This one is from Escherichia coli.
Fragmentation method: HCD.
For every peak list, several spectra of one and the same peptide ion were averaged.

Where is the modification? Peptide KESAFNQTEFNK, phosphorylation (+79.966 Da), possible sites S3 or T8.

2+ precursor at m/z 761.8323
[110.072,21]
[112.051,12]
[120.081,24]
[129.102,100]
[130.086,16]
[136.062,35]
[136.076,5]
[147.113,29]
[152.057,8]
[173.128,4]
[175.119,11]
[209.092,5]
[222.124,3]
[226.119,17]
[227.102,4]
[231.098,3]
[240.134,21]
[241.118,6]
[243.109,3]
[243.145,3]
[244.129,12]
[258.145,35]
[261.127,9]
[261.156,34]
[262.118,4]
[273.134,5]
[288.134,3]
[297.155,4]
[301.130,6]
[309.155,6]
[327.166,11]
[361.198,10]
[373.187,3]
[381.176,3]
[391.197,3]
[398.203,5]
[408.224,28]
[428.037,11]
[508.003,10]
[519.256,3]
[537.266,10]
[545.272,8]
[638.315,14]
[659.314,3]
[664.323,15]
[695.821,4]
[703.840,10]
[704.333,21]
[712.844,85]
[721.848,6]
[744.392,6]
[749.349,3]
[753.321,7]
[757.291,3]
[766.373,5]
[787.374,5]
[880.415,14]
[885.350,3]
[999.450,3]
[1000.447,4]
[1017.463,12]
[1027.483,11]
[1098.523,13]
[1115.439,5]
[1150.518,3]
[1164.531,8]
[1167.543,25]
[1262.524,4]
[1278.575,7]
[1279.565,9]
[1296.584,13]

A modification at S3 accounts for y(5) at 638.315, y(7) at 880.415 and y(9) at 1098.523, whereas one at T8 does not. Result: site S3, KES(ph)AFNQTEFNK.

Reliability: 0.99
Ion assignments: 120.081 = imm F, 129.102 = y(1)-H2O, 130.086 = y(1)-NH3, 147.113 = y(1), 231.098 = internal-TE, 240.134 = b(2)-H2O, 241.118 = b(2)-NH3, 243.109 = internal-NQ, 243.145 = y(2)-H2O, 244.129 = y(2)-NH3, 258.145 = b(2), 261.156 = y(2), 262.118 = internal-FN, 327.166 = b(3)-H3PO4, 391.197 = y(3)-NH3, 398.203 = b(4)-H3PO4, 408.224 = y(3), 519.256 = y(4)-H2O, 537.266 = y(4), 545.272 = b(5)-H3PO4, 638.315 = y(5), 659.314 = b(6)-H3PO4, 712.844 = precursor-H3PO4^2+, 749.349 = y(6)-NH3, 753.321 = precursor-NH3^2+, 757.291 = b(6), 766.373 = y(6), 787.374 = b(7)-H3PO4, 880.415 = y(7), 885.350 = b(7), 1017.463 = b(9)-H3PO4, 1027.483 = y(8), 1098.523 = y(9), 1115.439 = b(9), 1164.531 = b(10)-H3PO4, 1167.543 = y(10)-H3PO4, 1278.575 = b(11)-H3PO4, 1279.565 = b(11)-H3PO4 isotope, 1296.584 = y(11)-H3PO4